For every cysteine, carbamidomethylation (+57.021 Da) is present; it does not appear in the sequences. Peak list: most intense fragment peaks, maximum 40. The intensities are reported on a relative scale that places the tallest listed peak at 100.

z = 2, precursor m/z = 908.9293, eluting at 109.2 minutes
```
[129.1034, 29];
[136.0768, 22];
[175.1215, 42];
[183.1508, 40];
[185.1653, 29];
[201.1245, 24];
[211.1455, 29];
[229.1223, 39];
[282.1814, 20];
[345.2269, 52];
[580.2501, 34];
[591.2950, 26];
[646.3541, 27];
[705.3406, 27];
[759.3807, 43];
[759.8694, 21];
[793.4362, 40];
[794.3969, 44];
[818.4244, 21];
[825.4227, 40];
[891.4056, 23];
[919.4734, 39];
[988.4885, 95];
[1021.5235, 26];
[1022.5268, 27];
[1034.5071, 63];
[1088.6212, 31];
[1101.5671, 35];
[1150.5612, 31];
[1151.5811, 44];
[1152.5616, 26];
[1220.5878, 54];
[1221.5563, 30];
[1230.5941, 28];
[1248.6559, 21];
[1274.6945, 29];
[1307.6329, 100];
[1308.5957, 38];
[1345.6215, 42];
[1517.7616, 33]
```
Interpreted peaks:
y8+ 988.4885
y1+ 175.1215
y11+ 1345.6215
y7+ 825.4227
y9+ 1101.5671
y10+ 1230.5941
Imm-Y 136.0768
Best candidate: GEDGLDEIYSFSESLR
Confidence in the match: very likely
Mods: none
Monoisotopic mass: 1815.8163 Da
Matched intensity: 21%
Bond coverage: 6 of 15
Organism: Homo sapiens
Observed mass: 1815.844 Da
Order not fixed by the main ion series: G1-L5, S10-L15

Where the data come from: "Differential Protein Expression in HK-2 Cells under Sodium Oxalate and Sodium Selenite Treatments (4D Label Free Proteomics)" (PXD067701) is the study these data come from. This one is from Homo sapiens. Proteins were proteolysed with trypsin. Precursors were fragmented using HCD; instrument: Q Exactive.